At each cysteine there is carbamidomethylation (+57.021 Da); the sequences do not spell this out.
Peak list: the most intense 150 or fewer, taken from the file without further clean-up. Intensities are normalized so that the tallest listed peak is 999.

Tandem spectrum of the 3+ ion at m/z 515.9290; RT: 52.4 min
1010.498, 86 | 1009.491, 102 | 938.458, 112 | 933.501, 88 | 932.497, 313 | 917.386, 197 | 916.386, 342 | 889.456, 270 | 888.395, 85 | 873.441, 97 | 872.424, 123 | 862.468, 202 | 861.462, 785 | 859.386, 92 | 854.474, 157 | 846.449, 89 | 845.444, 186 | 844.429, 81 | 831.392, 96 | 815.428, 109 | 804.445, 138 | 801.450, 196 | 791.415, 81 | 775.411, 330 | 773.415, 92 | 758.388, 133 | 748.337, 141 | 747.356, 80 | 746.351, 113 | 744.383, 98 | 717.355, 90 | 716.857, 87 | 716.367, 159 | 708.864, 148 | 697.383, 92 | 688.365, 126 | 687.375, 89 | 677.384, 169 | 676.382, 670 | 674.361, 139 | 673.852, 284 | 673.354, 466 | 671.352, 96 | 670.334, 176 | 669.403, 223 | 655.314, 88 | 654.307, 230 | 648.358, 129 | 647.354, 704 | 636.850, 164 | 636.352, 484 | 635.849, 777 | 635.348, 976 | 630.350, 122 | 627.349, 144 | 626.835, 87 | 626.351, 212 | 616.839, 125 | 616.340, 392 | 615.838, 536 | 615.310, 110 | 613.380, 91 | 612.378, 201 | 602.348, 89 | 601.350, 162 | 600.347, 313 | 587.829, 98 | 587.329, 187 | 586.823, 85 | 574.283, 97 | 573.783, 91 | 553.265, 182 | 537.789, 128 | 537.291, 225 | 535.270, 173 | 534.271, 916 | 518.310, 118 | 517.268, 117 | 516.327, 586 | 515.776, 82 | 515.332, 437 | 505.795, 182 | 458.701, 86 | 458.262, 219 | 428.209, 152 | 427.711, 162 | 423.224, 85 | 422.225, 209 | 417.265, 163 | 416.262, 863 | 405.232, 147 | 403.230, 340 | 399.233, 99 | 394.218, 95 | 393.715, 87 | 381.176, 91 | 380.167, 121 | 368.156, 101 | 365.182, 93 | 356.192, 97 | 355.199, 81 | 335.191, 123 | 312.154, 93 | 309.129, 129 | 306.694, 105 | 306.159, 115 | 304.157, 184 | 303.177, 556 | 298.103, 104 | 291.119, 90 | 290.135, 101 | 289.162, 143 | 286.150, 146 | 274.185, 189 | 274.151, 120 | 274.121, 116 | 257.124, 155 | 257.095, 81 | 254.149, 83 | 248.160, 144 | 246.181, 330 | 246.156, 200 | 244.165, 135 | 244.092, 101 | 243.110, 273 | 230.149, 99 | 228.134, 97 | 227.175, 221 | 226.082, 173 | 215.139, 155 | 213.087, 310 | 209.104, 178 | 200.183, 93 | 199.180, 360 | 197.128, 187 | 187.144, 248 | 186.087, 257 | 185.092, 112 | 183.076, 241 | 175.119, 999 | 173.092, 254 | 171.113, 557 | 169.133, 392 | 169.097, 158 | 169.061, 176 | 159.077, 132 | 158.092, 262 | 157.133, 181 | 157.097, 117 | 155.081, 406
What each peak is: y1+ +R (175.12), y2+ +A (246.16), y3+ +G (303.18), y4+ +L (416.26), y6+ +PV (612.38), y6++ (306.69), y7+ +G (669.40), y8++ +Q (399.23), y9+ +G (854.47), y10++ +R (505.80), y11++ +Y (587.33), y12++ +G (615.84), y13++ +D (673.35), y14++ +A (708.86), y1-NH3+ (158.09), y3-NH3+ (286.15), b2-H2O+ (183.08), b3-H2O+ (298.10), b9-H2O+ (916.39), b9-H2O++ (458.70), a2+ (173.09), int(GQG) (243.11), int(ADG) (244.09), int(GPV) (254.15), y4+ iso1 (417.27), y11++ iso1 (587.83), y6+ iso1 (613.38), y12++ iso1 (616.34), y12++ iso2 (616.84), y13++ iso1 (673.85), b9-H2O+ iso1 (917.39)
Peptide: EADGYRGQGPVLGAR, 99%
PTMs: none
Formula: C65H104N22O22
Monoisotopic mass: 1544.7696 Da
Mass error: -2.8 ppm
Matched intensity: 26%
Cleavages seen: 13 of 14
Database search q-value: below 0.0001
From protein: Uncharacterized protein (SPO3452a, V5UZ33)
Position in protein: 98-112
Organism: Ruegeria pomeroyi
Order not shown by the fragments: P10-V11
Probably mixed in: LLGNHAANVTMSSTK, charge 3, m/z 515.27; its peaks: b2+ (227.18), y2+ (248.16), y3+ (335.19), y4+ (422.23), y5+ (553.27), y6+ (654.31), b8+ (791.42), y9+ (938.46), y10+ (1009.49)

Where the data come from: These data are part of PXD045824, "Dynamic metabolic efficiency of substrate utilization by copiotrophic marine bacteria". Species listed for the study: Alteromonas macleodii and Ruegeria pomeroyi DSS-3. The sample: strain: DSS-3; material: cells; medium: acetate. Proteins were cut into peptides with trypsin. What were the spectra measured on? Orbitrap Fusion.